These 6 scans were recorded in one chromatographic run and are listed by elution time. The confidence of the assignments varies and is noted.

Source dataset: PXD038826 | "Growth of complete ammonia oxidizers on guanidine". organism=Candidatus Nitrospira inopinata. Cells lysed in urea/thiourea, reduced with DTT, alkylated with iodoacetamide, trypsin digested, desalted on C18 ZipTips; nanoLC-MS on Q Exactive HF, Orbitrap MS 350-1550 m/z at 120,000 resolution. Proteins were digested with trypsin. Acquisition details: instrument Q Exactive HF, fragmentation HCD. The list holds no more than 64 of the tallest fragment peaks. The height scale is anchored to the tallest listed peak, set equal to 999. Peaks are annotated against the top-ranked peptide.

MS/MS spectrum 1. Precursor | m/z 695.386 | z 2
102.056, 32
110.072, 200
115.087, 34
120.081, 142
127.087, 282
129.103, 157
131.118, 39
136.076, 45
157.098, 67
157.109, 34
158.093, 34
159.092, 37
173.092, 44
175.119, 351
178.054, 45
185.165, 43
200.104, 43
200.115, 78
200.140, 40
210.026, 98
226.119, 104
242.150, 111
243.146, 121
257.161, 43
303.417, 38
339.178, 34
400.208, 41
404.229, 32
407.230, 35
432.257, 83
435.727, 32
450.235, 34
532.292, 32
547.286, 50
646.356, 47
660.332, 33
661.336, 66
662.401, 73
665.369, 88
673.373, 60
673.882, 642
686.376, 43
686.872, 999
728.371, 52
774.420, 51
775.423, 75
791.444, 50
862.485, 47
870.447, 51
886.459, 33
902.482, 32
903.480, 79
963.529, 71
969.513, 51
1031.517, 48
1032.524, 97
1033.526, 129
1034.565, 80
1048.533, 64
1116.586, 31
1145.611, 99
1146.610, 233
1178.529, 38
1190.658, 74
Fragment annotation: 175.119 = y(1)+; 662.401 = y(6)+; 791.444 = y(7)+; 862.485 = y(8)+; 963.529 = y(9)+; 1034.565 = y(10)+; 1190.658 = y(12)+; 200.115 = b(1)+; 728.371 = b(7)+; 400.208 = b(8)++; 870.447 = b(9)+; 435.727 = b(9)++; 969.513 = b(10)+; 1116.586 = b(11)+; 157.109 = y(1)-H2O+; 158.093 = y(1)-NH3+; 257.161 = y(2)-NH3+; 404.229 = y(3)-NH3+; 774.420 = y(7)-NH3+; 339.178 = b(3)-NH3+; 686.376 = precursor-H2O++; 686.872 = precursor-NH3++; 242.150 = int(AAV); 102.056 = immonium E; 120.081 = immonium F
Possible peptides:
* (+43.01)-RGVATAEAAVFVR	85%
* other	15%

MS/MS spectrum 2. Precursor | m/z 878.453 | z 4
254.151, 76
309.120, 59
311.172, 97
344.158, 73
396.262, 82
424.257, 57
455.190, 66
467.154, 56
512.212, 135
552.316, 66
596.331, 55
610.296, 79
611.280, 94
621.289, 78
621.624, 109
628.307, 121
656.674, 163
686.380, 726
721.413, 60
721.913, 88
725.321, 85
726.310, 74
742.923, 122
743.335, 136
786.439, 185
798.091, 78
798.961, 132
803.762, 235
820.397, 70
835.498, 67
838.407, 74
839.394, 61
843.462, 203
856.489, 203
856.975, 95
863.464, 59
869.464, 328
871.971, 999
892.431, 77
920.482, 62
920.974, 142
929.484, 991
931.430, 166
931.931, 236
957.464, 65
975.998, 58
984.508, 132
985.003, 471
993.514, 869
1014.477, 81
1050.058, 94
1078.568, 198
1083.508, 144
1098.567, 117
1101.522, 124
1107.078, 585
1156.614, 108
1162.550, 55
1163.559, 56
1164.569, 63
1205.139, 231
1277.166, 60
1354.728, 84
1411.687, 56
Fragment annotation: 686.380 = y(13)++; 742.923 = y(14)++; 786.439 = y(15)++; 843.462 = y(16)++; 871.971 = y(17)++; 929.484 = y(18)++; 993.514 = y(19)++; 1050.058 = y(20)++; 1078.568 = y(21)++; 1107.078 = y(22)++; 1156.614 = y(23)++; 1205.139 = y(24)++; 803.762 = y(24)+++; 1277.166 = y(26)++; 344.158 = b(3)+; 628.307 = b(6)+; 743.335 = b(7)+; 957.464 = b(9)+; 1101.522 = b(11)+; 1411.687 = b(15)+; 596.331 = y(5)-NH3+; 1354.728 = y(13)-NH3+; 863.464 = y(17)-NH3++; 920.482 = y(18)-H2O++; 920.974 = y(18)-NH3++; 984.508 = y(19)-H2O++; 985.003 = y(19)-NH3++; 1098.567 = y(22)-NH3++; 455.190 = b(4)-NH3+; 512.212 = b(5)-NH3+; 610.296 = b(6)-H2O+; 611.280 = b(6)-NH3+; 725.321 = b(7)-H2O+; 726.310 = b(7)-NH3+; 838.407 = b(8)-H2O+; 839.394 = b(8)-NH3+; 1083.508 = b(11)-H2O+; 254.151 = int(PVG); 311.172 = int(PVGG); 424.257 = int(PVGGI); 552.316 = int(PVGGIQ)
Possible peptides:
* QSQQGVDITGSPVGGIQN(+0.98)GNSIPATAYGVVPANRR with an M+1 precursor	90%

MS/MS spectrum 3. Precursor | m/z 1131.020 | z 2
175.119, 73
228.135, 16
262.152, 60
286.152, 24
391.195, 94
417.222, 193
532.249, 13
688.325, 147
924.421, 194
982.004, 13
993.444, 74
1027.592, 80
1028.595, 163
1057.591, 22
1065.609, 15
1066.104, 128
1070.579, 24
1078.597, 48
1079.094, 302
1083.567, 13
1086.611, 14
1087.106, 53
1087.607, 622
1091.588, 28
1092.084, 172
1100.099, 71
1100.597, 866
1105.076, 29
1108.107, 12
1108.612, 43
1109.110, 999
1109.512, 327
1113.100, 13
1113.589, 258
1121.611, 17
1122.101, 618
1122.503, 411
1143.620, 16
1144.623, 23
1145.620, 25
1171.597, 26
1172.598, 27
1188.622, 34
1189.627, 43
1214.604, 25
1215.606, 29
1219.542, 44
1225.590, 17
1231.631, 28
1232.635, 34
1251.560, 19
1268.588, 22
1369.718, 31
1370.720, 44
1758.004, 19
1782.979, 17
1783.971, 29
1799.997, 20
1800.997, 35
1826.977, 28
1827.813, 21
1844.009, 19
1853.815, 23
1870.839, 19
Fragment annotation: 175.119 = y(1)+; 262.152 = y(2)+; 391.195 = y(3)+; 993.444 = y(8)+; 1219.542 = y(10)+; 688.325 = y(11)++; 924.421 = y(16)++; 228.135 = b(2)+; 1268.588 = b(12)+; 1870.839 = b(17)+; 1251.560 = b(12)-NH3+; 1853.815 = b(17)-NH3+
Possible peptides:
* (+43.01)-ALADAAQSDRPEGPWFDESR	35%
* other	65%

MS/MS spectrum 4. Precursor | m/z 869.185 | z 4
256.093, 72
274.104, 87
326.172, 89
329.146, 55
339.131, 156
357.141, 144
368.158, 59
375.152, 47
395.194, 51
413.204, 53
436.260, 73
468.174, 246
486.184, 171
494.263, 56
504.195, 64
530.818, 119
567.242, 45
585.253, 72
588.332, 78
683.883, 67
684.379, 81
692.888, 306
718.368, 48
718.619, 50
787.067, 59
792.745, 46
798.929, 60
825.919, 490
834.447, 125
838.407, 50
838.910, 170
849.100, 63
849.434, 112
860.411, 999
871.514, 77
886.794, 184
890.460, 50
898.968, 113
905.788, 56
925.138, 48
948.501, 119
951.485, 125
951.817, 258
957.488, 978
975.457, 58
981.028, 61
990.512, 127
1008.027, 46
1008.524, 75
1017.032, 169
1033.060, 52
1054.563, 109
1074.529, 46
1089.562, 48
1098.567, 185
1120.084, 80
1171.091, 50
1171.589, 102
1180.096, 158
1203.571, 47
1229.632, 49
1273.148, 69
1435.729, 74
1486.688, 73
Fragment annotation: 871.514 = y(7)+; 436.260 = y(7)++; 692.888 = y(11)++; 798.929 = y(13)++; 834.447 = y(14)++; 898.968 = y(15)++; 948.501 = y(16)++; 1017.032 = y(17)++; 1098.567 = y(18)++; 1180.096 = y(19)++; 787.067 = y(19)+++; 1229.632 = y(20)++; 1273.148 = y(21)++; 849.100 = y(21)+++; 886.794 = y(22)+++; 925.138 = y(23)+++; 1435.729 = y(24)++; 957.488 = y(24)+++; 990.512 = y(25)+++; 375.152 = b(4)+; 504.195 = b(5)+; 683.883 = y(11)-H2O++; 684.379 = y(11)-NH3++; 890.460 = y(15)-NH3++; 1008.027 = y(17)-H2O++; 1008.524 = y(17)-NH3++; 1089.562 = y(18)-H2O++; 1171.091 = y(19)-H2O++; 1171.589 = y(19)-NH3++; 357.141 = b(4)-H2O+; 486.184 = b(5)-H2O+; 585.253 = b(6)-H2O+; 256.093 = int(GSE-H2O); 274.104 = int(GSE); 326.172 = int(EVP); 413.204 = int(SEVP); 849.434 = y(21)+++ isotope
Possible peptides:
* ETGSEVPDLSVYYHVEAPDERLDELANRLR with an M+1 precursor	99%

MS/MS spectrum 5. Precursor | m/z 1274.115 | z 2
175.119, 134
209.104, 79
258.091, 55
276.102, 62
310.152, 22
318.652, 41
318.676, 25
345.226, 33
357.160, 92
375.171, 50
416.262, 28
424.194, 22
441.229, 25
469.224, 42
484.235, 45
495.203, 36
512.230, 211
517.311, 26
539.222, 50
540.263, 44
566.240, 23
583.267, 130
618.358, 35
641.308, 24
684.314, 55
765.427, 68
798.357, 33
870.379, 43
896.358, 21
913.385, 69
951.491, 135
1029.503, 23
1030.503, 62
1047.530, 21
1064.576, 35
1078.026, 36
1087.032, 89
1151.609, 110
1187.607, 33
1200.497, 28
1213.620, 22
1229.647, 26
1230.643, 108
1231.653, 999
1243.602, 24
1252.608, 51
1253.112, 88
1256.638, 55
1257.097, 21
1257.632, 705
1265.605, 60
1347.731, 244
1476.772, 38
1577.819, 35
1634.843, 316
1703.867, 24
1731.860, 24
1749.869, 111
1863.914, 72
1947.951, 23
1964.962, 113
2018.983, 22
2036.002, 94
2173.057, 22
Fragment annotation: 175.119 = y(1)+; 345.226 = y(3)+; 416.262 = y(4)+; 517.311 = y(5)+; 618.358 = y(6)+; 765.427 = y(7)+; 951.491 = y(9)+; 1064.576 = y(10)+; 1151.609 = y(11)+; 1347.731 = y(13)+; 1476.772 = y(14)+; 1577.819 = y(15)+; 1634.843 = y(16)+; 913.385 = b(8)+; 1200.497 = b(11)+; 1731.860 = y(17)-NH3+; 1078.026 = y(21)-NH3++; 495.203 = b(4)-H2O+; 566.240 = b(5)-H2O+; 896.358 = b(8)-NH3+; 1265.605 = precursor-NH3++; 310.152 = int(HAT); 424.194 = int(HATN)
Possible peptides:
* (+27.99)-M(+15.99)TVHATNNGTEPVSIGEFTTAGIR	80%
* M(+15.99)T(+27.99)VHATNNGTEPVSIGEFTTAGIR	5%
Too few site-determining ions to place the modification firmly.

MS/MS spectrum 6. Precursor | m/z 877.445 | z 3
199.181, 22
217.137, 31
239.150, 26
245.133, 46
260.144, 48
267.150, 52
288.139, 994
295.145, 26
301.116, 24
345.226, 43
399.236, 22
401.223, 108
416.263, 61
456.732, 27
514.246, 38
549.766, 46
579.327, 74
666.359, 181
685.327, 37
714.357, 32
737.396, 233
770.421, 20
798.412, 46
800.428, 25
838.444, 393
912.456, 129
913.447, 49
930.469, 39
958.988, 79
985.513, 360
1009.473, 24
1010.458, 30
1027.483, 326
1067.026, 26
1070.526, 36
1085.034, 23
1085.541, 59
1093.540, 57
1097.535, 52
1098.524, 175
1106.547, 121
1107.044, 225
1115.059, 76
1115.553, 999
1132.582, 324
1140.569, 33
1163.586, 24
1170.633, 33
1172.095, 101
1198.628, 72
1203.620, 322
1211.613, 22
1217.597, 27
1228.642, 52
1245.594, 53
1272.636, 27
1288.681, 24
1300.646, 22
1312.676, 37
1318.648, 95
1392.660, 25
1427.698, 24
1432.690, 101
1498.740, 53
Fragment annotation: 345.226 = y(3)+; 416.263 = y(4)+; 579.327 = y(5)+; 666.359 = y(6)+; 737.396 = y(7)+; 838.444 = y(8)+; 985.513 = y(9)+; 1132.582 = y(10)+; 1203.620 = y(11)+; 1115.059 = y(20)++; 1427.698 = b(12)+; 714.357 = b(12)++; 1498.740 = b(13)+; 399.236 = y(4)-NH3+; 1115.553 = y(10)-NH3+; 1300.646 = y(12)-NH3+; 1106.547 = y(20)-NH3++; 267.150 = int(FF-CO); 295.145 = int(FF); 685.327 = int(PTDRNT); 1107.044 = y(20)-NH3++ isotope
Possible peptides:
* (+27.99)-M(+15.99)LLPTDRNTLNNAFFTASYAGLR	40%
* other	60%